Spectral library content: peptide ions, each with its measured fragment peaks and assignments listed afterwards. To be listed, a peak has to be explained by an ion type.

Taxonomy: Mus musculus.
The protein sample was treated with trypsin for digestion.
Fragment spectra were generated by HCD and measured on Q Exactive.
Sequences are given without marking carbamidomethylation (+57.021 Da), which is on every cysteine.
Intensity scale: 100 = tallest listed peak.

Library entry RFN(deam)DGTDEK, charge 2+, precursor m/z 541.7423
    84.045 <16.4> "E-H2O immonium"
    84.081 <95.9> "K-NH3 immonium"
    102.055 <27.7> "E immonium"
    112.087 <10.0> "R-NH3 immonium"
    129.102 <100.0> "y1-H2O"
    130.086 <49.2> "y1-NH3"
    147.112 <55.3> "y1"
    258.144 <89.7> "y2-H2O"
    276.155 <46.0> "y2"
    304.176 <20.9> "b2"
    402.175 <10.1> "b3-NH3"
    419.203 <82.4> "b3"
    534.230 <26.8> "b4"
    549.250 <14.4> "y5"
    591.250 <7.1> "b5"
    790.301 <14.2> "b7-NH3"
    807.325 <71.6> "b7"
    936.369 <16.6> "b8"
Conf.: 99%